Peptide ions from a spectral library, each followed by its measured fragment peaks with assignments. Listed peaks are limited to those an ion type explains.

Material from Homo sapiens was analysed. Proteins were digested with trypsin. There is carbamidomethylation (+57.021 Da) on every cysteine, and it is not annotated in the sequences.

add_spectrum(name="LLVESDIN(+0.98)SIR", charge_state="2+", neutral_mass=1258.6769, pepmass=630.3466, mz_values=[175.119, 185.164, 199.181, 201.124, 213.160, 227.176, 229.119, 288.203, 316.151, 326.244, 375.235, 473.234, 490.262, 603.346, 718.373, 787.393, 805.405, 916.434, 934.446, 1015.503, 1033.516, 1146.591], intensity_values=[146, 92, 731, 150, 59, 688, 132, 37, 35, 58, 492, 36, 283, 448, 142, 34, 659, 158, 856, 44, 999, 139], ann=["y1", "internal LV-CO", "a2", "internal SI", "internal LV", "b2", "internal VE", "y2", "internal VES", "b3", "y3", "y4-NH3", "y4", "y5", "y6", "y7-H2O", "y7", "y8-H2O", "y8", "y9-H2O", "y9", "y10"])
Chance of being right: 99%

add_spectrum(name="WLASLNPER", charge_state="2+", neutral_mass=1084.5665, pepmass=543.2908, mz_values=[158.094, 159.092, 175.119, 201.124, 272.176, 300.171, 384.188, 401.214, 515.258, 628.343, 715.373, 786.411, 899.496], intensity_values=[19, 234, 84, 19, 436, 96, 87, 72, 70, 91, 268, 999, 296], ann=["y1-NH3", "Imm-W", "y1", "internal SL", "a2", "b2", "y3-NH3", "y3", "y4", "y5", "y6", "y7", "y8"])
Chance of being right: 99%

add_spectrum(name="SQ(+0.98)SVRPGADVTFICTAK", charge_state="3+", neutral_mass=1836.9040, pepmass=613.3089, mz_values=[120.081, 129.102, 130.086, 147.113, 189.087, 201.122, 217.082, 218.150, 221.129, 249.124, 319.199, 343.207, 479.226, 559.284, 592.308, 739.381, 802.913, 840.427, 899.421, 998.489, 1435.742, 1621.834], intensity_values=[280, 169, 73, 137, 488, 113, 241, 110, 91, 56, 95, 49, 313, 64, 266, 338, 51, 323, 730, 162, 63, 999], ann=["Imm-F", "y1-H2O", "y1-NH3", "y1", "a2", "y2-NH3", "b2", "y2", "internal TF-CO", "internal TF", "y3", "internal SVR", "y4", "b5", "y5", "y6", "y15-NH3++", "y7", "b9", "b10", "y13", "y15"])
Chance of being right: 98%

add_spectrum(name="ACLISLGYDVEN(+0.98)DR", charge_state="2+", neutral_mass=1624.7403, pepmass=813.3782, mz_values=[133.044, 136.076, 175.119, 201.124, 204.080, 232.075, 274.122, 290.146, 345.159, 405.172, 527.265, 545.277, 632.297, 633.286, 748.313, 911.381, 968.397, 1081.486, 1150.502, 1168.516, 1281.600, 1394.686], intensity_values=[42, 49, 234, 35, 82, 646, 53, 182, 502, 39, 42, 41, 95, 181, 78, 117, 705, 297, 34, 999, 415, 209], ann=["Imm-C(cam)", "Imm-Y", "y1", "internal IS", "a2", "b2", "internal CL", "y2", "b3", "y3", "b5-H2O", "b5", "y11-H2O++", "y5", "y6", "y7", "y8", "y9", "y10-H2O", "y10", "y11", "y12"])
Chance of being right: 99%